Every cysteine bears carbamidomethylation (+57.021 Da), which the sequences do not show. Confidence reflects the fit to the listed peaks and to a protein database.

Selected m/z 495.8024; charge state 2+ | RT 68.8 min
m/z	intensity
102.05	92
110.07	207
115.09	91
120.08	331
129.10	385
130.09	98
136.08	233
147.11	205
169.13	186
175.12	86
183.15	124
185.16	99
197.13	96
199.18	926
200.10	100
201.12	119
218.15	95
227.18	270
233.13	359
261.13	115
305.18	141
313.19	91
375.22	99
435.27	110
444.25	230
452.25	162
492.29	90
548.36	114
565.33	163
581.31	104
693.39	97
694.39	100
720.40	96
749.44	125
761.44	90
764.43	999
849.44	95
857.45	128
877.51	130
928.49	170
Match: LIAQIFTGK
ID confidence: 99%
Alternatives: n/a
Modified residues: none
Molecular formula: C47H79N11O12
Mass error: -0.7 ppm
Bonds covered: 7 of 8
Measured neutral mass: 989.590 Da
Interpreted peaks:
y1+ +K: 147.11
y3+ +TG: 305.18
y4+ +F: 452.25
y5+ +I: 565.33
y6+ +Q: 693.39
y7+ +A: 764.43
y8+ +I: 877.51
b2+ +LI: 227.18
y1-H2O+: 129.10
y1-NH3+: 130.09
a2+: 199.18
int. AQ: 200.10
int. IAQ: 313.19
imm F: 120.08
Probably mixed in: M[+15.9949]ISPLAYIHPEAK, charge 3, m/z 495.93; its peaks: y2+ 218.15, b2+ 261.13, y4+ 444.25, y5+ 581.31, y7+ 857.45, y8+ 928.49

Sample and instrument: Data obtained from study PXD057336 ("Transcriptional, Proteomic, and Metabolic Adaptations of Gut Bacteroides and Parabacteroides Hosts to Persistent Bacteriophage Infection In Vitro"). Proteins were digested with trypsin. Spectra were acquired by HCD fragmentation; the instrument was Orbitrap Exploris 480.